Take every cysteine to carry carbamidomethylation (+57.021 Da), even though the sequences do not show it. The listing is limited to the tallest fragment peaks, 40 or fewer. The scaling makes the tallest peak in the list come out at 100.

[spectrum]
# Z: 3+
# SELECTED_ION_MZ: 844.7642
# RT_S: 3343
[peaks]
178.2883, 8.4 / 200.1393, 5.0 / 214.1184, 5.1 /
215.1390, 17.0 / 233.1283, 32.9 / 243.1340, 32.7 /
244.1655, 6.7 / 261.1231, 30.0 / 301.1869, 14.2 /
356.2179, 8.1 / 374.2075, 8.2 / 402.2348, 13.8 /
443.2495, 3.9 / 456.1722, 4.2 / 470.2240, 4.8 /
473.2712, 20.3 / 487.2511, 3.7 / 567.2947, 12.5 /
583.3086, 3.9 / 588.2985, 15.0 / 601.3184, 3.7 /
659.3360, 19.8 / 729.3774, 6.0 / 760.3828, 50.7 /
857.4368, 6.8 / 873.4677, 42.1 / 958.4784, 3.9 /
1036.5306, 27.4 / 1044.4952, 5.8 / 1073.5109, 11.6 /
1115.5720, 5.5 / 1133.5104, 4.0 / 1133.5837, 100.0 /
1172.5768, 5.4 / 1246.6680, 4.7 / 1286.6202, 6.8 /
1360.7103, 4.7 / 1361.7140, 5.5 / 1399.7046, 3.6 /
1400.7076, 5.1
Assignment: IELSSAQQTDVNLPYITADATGPK
How sure: firm, 99%
Modified residues: none | Theoretical neutral mass: 2531.2755 Da | Explained intensity: 94% | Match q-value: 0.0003 | Source protein: Chaperone protein DnaK (dnaK, P0A6Z0) | Protein's organism: Escherichia coli | Residues the ladder does not order: I1-E2, S5-A6, P23-K24
Identified fragments:
mz,ion
1133.5837,y11
760.3828,y8
873.4677,y9
233.1283,int PY-CO
243.1340,b2
261.1231,int PY
1036.5306,y10
473.2712,y5
659.3360,y7
215.1390,a2
588.2985,y6
301.1869,y3
402.2348,y4
567.2947,y11++
1073.5109,b10
374.2075,int LPY
356.2179,b3
857.4368,b8
1286.6202,b12
244.1655,y2
729.3774,b7
1115.5720,y11-H2O
1361.7140,y13 13C
1172.5768,b11
1400.7076,b13 13C
214.1184,int VN
1246.6680,y12
1360.7103,y13
443.2495,b4
583.3086,b6-H2O
958.4784,b9
601.3184,b6
1399.7046,b13

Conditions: Sampled organism(s): Escherichia coli. The sample: run type: fraction series; strain: K12; material: affinity pull-down eluate from cell lysate; genotype: SPA-tagged nusG; treatment: anti-FLAG pull-down, bait NusG; extract: sulfo-SDA crosslinked tryptic peptides, peptide size exclusion fraction; fraction: SEC fraction 08. Cleaved with trypsin. Instrument = Orbitrap Fusion Lumos.